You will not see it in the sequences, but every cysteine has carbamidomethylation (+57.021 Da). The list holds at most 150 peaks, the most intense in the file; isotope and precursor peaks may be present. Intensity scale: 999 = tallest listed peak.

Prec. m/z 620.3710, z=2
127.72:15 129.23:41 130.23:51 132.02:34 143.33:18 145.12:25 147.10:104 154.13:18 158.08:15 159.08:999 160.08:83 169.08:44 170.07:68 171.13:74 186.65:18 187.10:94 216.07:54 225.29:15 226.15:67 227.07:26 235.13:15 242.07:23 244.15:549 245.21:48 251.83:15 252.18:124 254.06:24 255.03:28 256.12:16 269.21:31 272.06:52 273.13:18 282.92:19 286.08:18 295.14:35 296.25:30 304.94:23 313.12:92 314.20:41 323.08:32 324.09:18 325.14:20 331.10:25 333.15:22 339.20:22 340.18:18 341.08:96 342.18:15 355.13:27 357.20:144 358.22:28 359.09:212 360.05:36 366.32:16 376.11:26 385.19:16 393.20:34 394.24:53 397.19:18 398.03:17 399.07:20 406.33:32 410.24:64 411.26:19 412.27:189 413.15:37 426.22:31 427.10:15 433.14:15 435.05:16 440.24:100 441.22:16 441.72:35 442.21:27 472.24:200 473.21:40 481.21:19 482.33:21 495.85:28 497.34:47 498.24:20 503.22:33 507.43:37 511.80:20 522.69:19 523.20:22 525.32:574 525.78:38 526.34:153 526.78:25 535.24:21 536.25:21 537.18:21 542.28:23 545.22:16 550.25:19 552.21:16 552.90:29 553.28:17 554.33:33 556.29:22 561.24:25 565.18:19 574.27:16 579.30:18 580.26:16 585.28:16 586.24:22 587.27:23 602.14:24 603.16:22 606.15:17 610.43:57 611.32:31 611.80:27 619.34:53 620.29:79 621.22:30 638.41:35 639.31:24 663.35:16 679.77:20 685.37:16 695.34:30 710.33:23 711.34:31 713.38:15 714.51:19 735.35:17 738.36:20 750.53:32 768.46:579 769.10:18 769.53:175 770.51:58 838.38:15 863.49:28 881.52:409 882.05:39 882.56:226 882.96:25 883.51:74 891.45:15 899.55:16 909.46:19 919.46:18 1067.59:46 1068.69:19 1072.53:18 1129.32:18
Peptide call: LLEGIKNINPK with an M+1 precursor 30%; alternatively LLEGIKN[Deamidated]INPK 15%; alternatively LLEGIKNIN[Deamidated]PK 10%; alternatively other 45%
Neutral mass: 1238.727 Da (M+1 peak)
Fragment matches (best match): 768.46 -> b7 | 244.15 -> y2 | 881.52 -> b8 | 526.34 -> b5 | 357.20 -> y6++ | 147.10 -> y1 | 341.08 -> y3-NH3 | 226.15 -> y2-H2O | 750.53 -> b7-H2O | 358.22 -> y3 | 863.49 -> b8-H2O

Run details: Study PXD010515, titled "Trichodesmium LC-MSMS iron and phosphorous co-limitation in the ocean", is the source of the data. Organism of origin: Trichodesmium erythraeum IMS101. Protease: trypsin. The data come from Orbitrap Fusion. Fragment m/z values are accurate only to about 0.5.